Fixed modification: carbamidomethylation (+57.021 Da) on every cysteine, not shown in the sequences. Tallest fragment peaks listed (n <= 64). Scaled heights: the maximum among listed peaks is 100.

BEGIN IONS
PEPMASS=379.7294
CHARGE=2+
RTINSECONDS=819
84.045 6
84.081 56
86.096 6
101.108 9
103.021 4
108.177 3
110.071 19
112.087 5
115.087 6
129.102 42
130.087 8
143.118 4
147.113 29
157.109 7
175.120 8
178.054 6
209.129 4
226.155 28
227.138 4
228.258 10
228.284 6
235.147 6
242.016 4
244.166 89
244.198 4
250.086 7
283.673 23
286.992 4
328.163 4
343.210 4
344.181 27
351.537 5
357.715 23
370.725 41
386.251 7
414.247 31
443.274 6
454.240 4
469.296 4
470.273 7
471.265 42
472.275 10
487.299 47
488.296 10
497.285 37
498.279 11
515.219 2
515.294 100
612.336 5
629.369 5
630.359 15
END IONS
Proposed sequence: RVSATPK
Est. probability: 95%
Could also be: -
Modifications: none
Mass error: -0.5 ppm
Explained intensity: 63%
Cleavages seen: 4 of 6
Neutral mass: 757.444 Da
Stretches of unproven order: R1-S3
Fragment assignments:
  84.081 immonium K-NH3
  101.108 immonium K
  112.087 immonium R-NH3
  129.102 y1-H2O
  130.087 y1-NH3
  147.113 y1
  226.155 y2-H2O
  227.138 y2-NH3
  244.166 y2
  343.210 b3
  370.725 parent-H2O^2+
  386.251 a4
  414.247 b4
  487.299 a5
  497.285 b5-H2O
  515.294 b5

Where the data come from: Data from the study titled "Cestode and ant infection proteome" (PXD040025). The specimen is from Temnothorax nylanderi. Haemolymph in ammonium bicarbonate, reduced (DTT), alkylated (iodoacetamide), LysC/trypsin digested, C18 StageTip; nanoLC 50 cm C18, 90 min gradient, Orbitrap Exploris 480 Top20 DDA with HCD. Digestion of the proteins employed trypsin. MS2 fragmentation method: HCD.